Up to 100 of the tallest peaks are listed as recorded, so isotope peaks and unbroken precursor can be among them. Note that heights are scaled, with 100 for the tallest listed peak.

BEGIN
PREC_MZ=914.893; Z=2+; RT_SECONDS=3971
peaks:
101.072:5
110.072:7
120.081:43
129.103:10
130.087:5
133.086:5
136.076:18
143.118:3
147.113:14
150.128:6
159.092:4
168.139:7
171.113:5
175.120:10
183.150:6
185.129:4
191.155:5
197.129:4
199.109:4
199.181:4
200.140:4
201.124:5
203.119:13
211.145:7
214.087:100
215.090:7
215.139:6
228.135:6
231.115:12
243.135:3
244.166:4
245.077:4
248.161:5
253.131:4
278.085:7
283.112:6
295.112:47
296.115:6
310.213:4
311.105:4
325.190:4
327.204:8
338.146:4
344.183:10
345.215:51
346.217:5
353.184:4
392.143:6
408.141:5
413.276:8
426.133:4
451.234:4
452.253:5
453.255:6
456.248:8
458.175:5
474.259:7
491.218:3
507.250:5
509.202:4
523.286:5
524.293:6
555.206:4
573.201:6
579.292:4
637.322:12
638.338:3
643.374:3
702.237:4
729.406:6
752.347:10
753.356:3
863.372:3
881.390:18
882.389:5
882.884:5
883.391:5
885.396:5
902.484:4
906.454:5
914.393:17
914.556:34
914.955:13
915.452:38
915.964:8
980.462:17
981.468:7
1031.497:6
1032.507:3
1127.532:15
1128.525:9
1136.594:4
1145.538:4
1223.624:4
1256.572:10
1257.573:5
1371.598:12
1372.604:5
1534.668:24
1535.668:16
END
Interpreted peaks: 147.113 y1, 248.161 y2, 345.215 y3, 474.259 y4, 637.322 y5, 752.347 y6, 881.390 y7, 980.462 y8, 1127.532 y9, 1256.572 y10, 1371.598 y11, 1534.668 y12, 295.112 b2, 458.175 b3, 573.201 b4, 702.237 b5, 129.103 y1-H2O, 130.087 y1-NH3, 327.204 y3-H2O, 456.248 y4-H2O, 863.372 y7-H2O, 231.115 b2-CH4SO, 509.202 b4-CH4SO, 882.884 precursor-CH4SO²⁺, 171.113 PT-CO internal, 199.109 PT internal, 245.077 DE internal, 283.112 M(ox)Y-CO internal, 311.105 M(ox)Y internal, 408.141 YDE internal, 426.133 M(ox)YD internal, 491.218 DEFV internal, 120.081 imm. F, 136.076 imm. Y, 296.115 b2 M+1, 346.217 y3 M+1, 753.356 y6 M+1, 882.389 y7 M+1, 883.391 precursor-CH4SO²⁺ M+1, 981.468 y8 M+1, 1257.573 y10 M+1, 1372.604 y11 M+1, 1535.668 y12 M+1
Plausible peptides:
1. FM(ox)YDEFVEDYEPTK: confident
Modifications: oxidation on M2; Bond coverage: 12 of 13; Neutral mass: 1827.771 Da; Specificity: one end was not made by the enzyme; Stretches of unproven order: F1-M2

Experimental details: Source organism: Homo sapiens. The study asks how oncogenic NRAS Q61 mutants are stabilised in melanoma and identifies CK1δ and the deubiquitinase USP46 as regulators. Tandem affinity purification coupled to mass spectrometry was used to find interactors of FLAG-S-tagged NRAS Q61R and USP46, compared with an empty vector control, in melanoma cells. Conditions of this sample: strain: SK-MEL-103; material: cells; treatment: bait: FLAG-S-NRAS Q61R; extract: tandem affinity purification (anti-FLAG then S-protein). Digested with trypsin. The instrument in this experiment was Q Exactive; ions were fragmented by HCD.